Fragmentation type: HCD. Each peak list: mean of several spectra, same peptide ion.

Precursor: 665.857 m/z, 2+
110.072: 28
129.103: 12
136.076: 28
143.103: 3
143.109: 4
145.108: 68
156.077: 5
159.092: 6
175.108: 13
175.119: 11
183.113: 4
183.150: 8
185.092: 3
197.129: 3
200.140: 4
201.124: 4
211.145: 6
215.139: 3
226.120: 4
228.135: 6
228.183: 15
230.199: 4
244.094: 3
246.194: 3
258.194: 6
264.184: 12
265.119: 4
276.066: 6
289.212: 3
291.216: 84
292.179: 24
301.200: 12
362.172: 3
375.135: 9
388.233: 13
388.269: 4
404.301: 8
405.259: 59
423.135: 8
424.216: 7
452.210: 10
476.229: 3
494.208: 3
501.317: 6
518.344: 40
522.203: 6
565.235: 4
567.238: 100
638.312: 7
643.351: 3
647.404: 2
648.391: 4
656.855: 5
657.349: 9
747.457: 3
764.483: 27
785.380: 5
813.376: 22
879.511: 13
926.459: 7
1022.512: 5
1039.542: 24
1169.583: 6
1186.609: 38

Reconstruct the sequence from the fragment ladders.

Precursor record: m/z 665.857 | charge 2+ | neutral mass 1329.699 Da.

y series (read from the C-terminus; start 19.018, water plus a proton):
y1 291.216: +272.198 = K(+144.10)
y2 405.259: +114.043 = N
y3 518.344: +113.085 = L/I
y5 764.483: +246.139 = a mass that would fit F + V
y6 879.511: +115.028 = D
y 1039.542: +160.031 = a mass that would fit C + G
What is left from the last y ion to MH+: 291.16 = F with the terminal +144.10

b ladder as read from the N-terminus, with a proton (1.007) as the base:
b1 292.179: +291.172 = F with the terminal +144.10
b 452.210: +160.031 = a mass that would fit C + G
b 567.238: +115.028 = D
b 813.376: +246.138 = a mass that would fit F + V
b 926.459: +113.083 = L/I
Whole peptide (MH+, less water) minus the last b ion: 386.24 = a mass that would fit K(+144.10) + N

Partial sequence: [iTRAQ4plex]-F<gap 160.031>D<gap 246.138>LNK[iTRAQ4plex]. Leu and Ile weigh the same, so both are written L.

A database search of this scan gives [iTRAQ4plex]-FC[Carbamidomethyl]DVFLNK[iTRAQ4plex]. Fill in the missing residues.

The gap of 160.031 is C[Carbamidomethyl], calculated 160.031.
The gap of 246.138 is VF, calculated 246.137.
Whole peptide: calculated 1329.699 Da, measured 1329.699.

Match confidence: high
Fragment assignments: 145.11 -> tag ion, 200.14 -> LN-28 internal, 228.14 -> LN internal, 264.18 -> a1, 276.07 -> C[Carbamidomethyl]D internal, 291.22 -> y1, 292.18 -> b1, 362.17 -> DVF internal, 375.14 -> C[Carbamidomethyl]DV internal, 388.23 -> y2-17, 405.26 -> y2, 424.22 -> a2, 452.21 -> b2, 501.32 -> y3-17, 518.34 -> y3, 522.20 -> C[Carbamidomethyl]DVF internal, 567.24 -> b3, 647.40 -> y4-18, 648.39 -> y4-17, 656.86 -> prec-18(2+), 657.35 -> prec-17(2+), 747.46 -> y5-17, 764.48 -> y5, 785.38 -> a5, 813.38 -> b5, 879.51 -> y6, 926.46 -> b6, 1039.54 -> y7